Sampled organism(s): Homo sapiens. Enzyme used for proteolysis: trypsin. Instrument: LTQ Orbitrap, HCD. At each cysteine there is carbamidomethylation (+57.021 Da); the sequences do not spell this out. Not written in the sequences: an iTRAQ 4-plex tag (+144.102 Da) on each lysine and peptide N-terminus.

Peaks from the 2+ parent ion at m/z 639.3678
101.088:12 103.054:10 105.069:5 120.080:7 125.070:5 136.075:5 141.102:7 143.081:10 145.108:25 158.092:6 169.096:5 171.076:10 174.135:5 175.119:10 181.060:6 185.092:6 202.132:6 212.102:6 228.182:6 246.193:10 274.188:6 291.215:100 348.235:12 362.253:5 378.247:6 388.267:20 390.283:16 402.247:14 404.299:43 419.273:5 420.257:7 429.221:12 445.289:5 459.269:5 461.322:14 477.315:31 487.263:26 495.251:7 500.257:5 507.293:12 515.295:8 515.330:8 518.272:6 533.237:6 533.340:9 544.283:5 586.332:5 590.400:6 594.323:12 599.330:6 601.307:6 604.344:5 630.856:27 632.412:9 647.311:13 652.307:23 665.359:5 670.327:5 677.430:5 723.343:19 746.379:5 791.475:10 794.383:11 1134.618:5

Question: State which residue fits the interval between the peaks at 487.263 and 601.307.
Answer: Delta = 114.044; match: asparagine (N) (residue mass 114.043).

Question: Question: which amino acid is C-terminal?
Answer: Lysine, i.e. K.

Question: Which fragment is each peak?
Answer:
145.11: cleaved tag
274.19: y1-NH3
291.22: y1
390.28: y2
459.27: a3
477.32: y3
487.26: b3
590.40: y4
601.31: b4
630.86: precursor-NH3 2+
670.33: b5-H2O
677.43: y5
791.48: y6

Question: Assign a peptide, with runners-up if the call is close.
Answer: {"VQDNSISVK": 0.99}

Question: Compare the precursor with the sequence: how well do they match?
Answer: Error in ppm: -1.6 (calculated m/z 639.3688).

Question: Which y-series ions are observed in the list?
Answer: y1, y2, y3, y4, y5 and y6.

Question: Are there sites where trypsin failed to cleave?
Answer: Missed sites: 0.

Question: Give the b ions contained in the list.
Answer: b3 and b4.